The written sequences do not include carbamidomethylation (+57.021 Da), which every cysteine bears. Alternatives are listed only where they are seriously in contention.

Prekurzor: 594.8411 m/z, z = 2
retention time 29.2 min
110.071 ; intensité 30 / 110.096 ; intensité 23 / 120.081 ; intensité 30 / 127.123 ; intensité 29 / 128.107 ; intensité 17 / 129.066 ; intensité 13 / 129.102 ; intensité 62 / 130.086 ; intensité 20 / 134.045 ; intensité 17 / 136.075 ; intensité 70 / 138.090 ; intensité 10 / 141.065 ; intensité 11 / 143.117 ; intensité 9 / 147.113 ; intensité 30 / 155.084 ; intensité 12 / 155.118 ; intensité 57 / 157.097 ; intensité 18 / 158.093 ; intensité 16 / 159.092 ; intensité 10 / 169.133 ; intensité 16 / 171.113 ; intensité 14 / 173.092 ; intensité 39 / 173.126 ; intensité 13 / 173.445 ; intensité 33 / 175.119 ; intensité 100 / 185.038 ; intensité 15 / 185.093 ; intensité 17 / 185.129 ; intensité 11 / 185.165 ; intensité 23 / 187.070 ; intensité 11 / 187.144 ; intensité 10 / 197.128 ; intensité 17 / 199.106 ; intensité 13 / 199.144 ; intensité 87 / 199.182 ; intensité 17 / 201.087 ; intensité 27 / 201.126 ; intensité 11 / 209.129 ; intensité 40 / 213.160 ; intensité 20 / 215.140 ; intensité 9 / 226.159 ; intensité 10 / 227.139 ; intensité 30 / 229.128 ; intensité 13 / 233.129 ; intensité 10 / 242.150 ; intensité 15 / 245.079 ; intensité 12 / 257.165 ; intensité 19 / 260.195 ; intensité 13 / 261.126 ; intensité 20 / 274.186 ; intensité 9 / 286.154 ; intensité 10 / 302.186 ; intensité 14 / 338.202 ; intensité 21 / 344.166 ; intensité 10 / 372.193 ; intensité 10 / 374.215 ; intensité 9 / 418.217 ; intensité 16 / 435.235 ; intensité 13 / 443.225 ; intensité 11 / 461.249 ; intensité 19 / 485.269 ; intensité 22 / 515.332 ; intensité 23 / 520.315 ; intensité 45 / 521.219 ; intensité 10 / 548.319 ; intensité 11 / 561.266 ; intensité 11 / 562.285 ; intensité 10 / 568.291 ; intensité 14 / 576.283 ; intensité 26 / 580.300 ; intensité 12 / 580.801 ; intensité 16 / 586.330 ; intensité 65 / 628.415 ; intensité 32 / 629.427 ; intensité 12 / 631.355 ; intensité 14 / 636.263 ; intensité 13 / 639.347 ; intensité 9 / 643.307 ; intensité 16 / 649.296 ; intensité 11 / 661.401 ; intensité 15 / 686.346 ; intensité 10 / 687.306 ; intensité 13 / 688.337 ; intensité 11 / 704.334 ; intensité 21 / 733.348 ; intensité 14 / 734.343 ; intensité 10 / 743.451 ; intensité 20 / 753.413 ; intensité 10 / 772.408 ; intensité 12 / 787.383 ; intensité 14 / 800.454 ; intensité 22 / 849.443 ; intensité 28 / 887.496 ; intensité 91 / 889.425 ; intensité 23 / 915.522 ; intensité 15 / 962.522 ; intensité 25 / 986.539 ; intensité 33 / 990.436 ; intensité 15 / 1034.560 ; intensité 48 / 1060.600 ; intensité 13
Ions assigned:
y(1) +R	175.119
y(6)	628.415
y(8) +GD	800.454
y(9) +S	887.496
y(10) +F	1034.560
b(1) +[Delta:H(2)C(2)]-K	155.118
b(2) +F	302.186
b(5) +SGD	561.266
y(1)-NH3	158.093
y(2)-NH3	229.128
b(3)-NH3	372.193
b(6)-NH3	643.307
a(1)	127.123
prec-NH3++	586.330
Imm-F	120.081
Suggested sequence: [Delta:H(2)C(2)]-KFSGDVVLAAR [probable]
Modifications: an acetaldehyde adduct on the N-terminus | Calculated mass: 1187.6663 Da | Error: +1.2 ppm | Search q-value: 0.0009 | Protein match: Carbonyl reductase [NADPH] 1 (Cbr1, P48758) | Organism: Mus musculus | Residues whose order the peaks leave open: G4-D5, V6-A10

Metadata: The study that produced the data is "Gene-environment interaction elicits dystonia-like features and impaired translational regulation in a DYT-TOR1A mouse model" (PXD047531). The specimen is from Mus musculus. The sample: material: cerebral cortex; treatment: naive (no nerve injury); fraction: 5. Enzyme: trypsin. MS/MS on Orbitrap Fusion, fragmentation by HCD.